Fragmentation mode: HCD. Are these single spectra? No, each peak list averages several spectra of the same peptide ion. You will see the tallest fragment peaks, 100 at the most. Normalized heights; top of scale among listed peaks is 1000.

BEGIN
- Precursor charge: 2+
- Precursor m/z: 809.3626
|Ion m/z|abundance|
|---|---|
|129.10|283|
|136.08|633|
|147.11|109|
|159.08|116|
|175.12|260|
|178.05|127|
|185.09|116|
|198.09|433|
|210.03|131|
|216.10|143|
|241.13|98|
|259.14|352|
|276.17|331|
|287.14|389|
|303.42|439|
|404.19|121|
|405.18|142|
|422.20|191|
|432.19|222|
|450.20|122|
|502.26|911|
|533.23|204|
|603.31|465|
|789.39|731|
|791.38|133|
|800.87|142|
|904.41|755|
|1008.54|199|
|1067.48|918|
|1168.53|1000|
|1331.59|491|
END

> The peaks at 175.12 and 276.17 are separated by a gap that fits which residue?
The match is threonine (T): gap 101.05, residue mass 101.05.

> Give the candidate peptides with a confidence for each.
1. GTGAYTYDWTPETR | firm, 99%

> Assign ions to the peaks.
175.12 = y1; 276.17 = y2; 502.26 = y4; 603.31 = y5; 789.39 = y6; 904.41 = y7; 1067.48 = y8; 1168.53 = y9; 1331.59 = y10; 159.08 = b2; 216.10 = b3; 287.14 = b4; 450.20 = b5; 259.14 = y2-NH3; 198.09 = b3-H2O; 432.19 = b5-H2O; 533.23 = b6-H2O; 422.20 = a5; 136.08 = Imm-Y

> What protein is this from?
Outer membrane protein YaiO (yaiO, Q47534), residues 194 to 207.